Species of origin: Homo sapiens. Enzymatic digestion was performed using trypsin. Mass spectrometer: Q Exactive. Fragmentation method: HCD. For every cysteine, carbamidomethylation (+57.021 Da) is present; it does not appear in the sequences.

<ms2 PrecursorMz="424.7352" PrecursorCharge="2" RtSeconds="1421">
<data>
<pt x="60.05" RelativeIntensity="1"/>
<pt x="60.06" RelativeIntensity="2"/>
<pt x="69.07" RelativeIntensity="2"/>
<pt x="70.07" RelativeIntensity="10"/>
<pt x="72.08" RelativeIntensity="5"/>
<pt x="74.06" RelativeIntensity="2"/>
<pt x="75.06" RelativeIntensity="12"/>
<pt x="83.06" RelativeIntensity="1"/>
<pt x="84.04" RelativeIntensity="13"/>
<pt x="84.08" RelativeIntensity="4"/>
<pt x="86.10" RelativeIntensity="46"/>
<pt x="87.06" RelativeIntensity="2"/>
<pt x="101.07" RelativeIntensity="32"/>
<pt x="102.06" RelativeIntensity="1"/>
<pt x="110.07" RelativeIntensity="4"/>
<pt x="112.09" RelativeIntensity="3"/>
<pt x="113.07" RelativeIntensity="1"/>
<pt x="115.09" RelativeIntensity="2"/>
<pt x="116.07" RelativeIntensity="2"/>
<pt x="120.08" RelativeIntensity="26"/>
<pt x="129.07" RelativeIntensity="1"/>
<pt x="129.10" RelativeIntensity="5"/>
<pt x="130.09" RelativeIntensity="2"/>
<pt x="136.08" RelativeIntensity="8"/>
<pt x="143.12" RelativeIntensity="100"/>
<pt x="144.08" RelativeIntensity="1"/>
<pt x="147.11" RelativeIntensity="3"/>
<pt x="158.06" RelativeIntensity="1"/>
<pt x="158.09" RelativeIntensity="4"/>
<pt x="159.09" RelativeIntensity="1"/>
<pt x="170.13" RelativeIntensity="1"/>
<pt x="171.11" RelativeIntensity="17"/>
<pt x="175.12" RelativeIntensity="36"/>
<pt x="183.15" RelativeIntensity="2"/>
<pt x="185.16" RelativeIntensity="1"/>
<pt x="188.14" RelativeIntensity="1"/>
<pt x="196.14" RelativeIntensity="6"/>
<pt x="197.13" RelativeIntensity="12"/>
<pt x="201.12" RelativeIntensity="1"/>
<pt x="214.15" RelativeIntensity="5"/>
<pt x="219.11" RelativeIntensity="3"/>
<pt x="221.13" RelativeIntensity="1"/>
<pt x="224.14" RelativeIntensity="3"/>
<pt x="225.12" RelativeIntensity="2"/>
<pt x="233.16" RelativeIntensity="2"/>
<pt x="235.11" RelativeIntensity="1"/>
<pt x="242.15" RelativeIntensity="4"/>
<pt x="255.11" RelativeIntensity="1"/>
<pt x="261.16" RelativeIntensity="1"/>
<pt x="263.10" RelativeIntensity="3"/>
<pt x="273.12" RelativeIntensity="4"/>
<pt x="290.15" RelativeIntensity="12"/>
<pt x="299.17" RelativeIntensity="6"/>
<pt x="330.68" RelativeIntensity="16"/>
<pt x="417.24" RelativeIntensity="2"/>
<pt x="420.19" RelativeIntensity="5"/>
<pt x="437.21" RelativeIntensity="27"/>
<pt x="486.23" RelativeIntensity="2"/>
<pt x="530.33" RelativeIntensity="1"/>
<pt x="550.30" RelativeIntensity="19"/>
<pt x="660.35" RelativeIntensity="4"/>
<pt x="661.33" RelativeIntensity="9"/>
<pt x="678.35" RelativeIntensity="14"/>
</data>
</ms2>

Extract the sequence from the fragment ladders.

Neutral mass 847.456 Da (precursor m/z 424.7352, 2+).

y ions, from the C-terminus, starting at water plus a proton (19.018):
y1 175.12: +156.10 = R
y2 290.15: +115.03 = D
y3 437.21: +147.06 = F
y4 550.30: +113.09 = L/I
y5 678.35: +128.05 = Q
Remainder from the last y ion to MH+: 170.11 = a gap (could be A + V, or G + L/I, in either order)

b ladder, starting at 1.007 for a proton, read from the N-terminus:
b2 171.11: +170.10 = a gap (could be A + V, or G + L/I, in either order)
b3 299.17: +128.06 = Q

Reading, N- to C-terminus: <gap 170.10>QLFDR (unresolved stretches are given as masses). Mass does not tell L from I, so L stands for either.

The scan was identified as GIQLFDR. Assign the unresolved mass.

The gap of 170.10 is GI, calculated 170.106.
Calculated mass 847.455 Da; observed 847.456 Da.

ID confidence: 0.99
Ions assigned:
mz,ion
84.04,Imm-Q-NH3
86.10,Imm-L/I
101.07,Imm-Q
112.09,Imm-R-NH3
120.08,Imm-F
143.12,a2
158.09,y1-NH3
171.11,b2
175.12,y1
214.15,internal IQ-CO
233.16,internal LF-CO
235.11,internal FD-CO
242.15,internal IQ
261.16,internal LF
263.10,internal FD
273.12,y2-NH3
290.15,y2
299.17,b3
330.68,y5-H2O++
420.19,y3-NH3
437.21,y3
550.30,y4
660.35,y5-H2O
661.33,y5-NH3
678.35,y5